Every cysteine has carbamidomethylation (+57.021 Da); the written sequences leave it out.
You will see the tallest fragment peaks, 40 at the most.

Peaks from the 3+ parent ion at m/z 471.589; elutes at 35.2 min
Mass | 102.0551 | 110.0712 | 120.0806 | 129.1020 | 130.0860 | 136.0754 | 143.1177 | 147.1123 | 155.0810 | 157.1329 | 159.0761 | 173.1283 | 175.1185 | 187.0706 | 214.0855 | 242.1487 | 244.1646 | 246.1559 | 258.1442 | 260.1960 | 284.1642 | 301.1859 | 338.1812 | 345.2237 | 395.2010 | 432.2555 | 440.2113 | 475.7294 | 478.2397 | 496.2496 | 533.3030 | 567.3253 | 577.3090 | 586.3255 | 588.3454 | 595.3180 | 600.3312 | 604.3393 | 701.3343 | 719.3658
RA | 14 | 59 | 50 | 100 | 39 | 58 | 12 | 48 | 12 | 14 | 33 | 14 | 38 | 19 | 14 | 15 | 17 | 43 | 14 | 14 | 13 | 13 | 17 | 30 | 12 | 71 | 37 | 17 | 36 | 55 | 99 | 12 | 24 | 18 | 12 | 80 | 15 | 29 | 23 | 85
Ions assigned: 175.1185: y1 +R | 246.1559: y2 +A | 345.2237: y3 +V | 432.2555: y4 +S | 533.3030: y5 +T | 604.3393: y6 +A | 719.3658: y7 +N[Deamidated] | 338.1812: b3 +VTH | 496.2496: b5 +SA | 595.3180: b6 +V | 586.3255: y6-18 | 478.2397: b5-18 | 577.3090: b6-18 | 173.1283: a2 | 567.3253: a6 | 159.0761: internal SA | 187.0706: internal N[Deamidated]A | 258.1442: internal SAV | 395.2010: internal HSAV | 110.0712: H immonium
Possible sequences:
  VTHSAVVN[Deamidated]ATSVAR [99%]
Explained intensity: 60%; Bonds covered: 10 of 13; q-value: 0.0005; Residues whose order the peaks leave open: V1-H3, S4-A5

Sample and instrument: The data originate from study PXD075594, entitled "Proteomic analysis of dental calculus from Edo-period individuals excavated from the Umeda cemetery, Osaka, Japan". Sample conditions: organism: Homo sapiens; material: dental calculus (archaeological). For digestion, trypsin was used. Fragmentation by HCD; spectra measured on Q Exactive Plus.